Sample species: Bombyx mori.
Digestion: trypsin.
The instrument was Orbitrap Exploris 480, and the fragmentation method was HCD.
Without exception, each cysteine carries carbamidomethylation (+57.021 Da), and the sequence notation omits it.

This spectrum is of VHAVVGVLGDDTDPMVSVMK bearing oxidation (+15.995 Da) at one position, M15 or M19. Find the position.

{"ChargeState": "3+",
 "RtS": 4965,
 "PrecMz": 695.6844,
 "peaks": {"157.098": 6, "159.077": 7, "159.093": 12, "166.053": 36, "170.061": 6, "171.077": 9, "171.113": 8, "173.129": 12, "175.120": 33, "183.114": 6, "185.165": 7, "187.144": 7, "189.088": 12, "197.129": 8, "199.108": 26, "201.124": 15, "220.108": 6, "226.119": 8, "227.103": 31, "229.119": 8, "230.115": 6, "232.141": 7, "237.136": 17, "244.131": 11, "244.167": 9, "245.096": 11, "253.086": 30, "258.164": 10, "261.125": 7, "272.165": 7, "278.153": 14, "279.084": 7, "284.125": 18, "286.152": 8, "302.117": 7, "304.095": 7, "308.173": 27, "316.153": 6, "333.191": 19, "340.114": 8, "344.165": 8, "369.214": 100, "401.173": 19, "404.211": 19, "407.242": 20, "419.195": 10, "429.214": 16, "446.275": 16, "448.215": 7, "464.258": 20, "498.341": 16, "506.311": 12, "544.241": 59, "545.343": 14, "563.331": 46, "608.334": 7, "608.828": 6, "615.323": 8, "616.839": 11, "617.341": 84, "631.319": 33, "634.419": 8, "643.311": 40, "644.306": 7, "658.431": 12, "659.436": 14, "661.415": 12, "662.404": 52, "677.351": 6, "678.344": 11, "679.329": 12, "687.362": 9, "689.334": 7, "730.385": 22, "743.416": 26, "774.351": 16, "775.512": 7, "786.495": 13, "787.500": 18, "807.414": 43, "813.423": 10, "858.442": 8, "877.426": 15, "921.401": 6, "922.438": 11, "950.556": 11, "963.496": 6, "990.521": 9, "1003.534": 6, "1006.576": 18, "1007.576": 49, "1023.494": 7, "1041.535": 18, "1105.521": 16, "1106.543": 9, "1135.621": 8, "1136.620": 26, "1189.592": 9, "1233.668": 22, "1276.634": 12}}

Take y2 at 278.153 and y4 at 464.258: this evidence fits M15 and not M19. Result: site M15, VHAVVGVLGDDTDPM[Oxidation]VSVMK.

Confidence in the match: 98%
Peaks accounted for:
* 662.404 = b7
* 563.331 = b6
* 807.414 = y7
* 308.173 = b3
* 743.416 = y7-CH4SO
* 464.258 = y4
* 407.242 = b4
* 404.211 = y7 2+
* 237.136 = b2
* 278.153 = y2
* 506.311 = b5
* 922.438 = y8
* 858.442 = y8-CH4SO
* 261.125 = y2-NH3
* 1023.494 = y9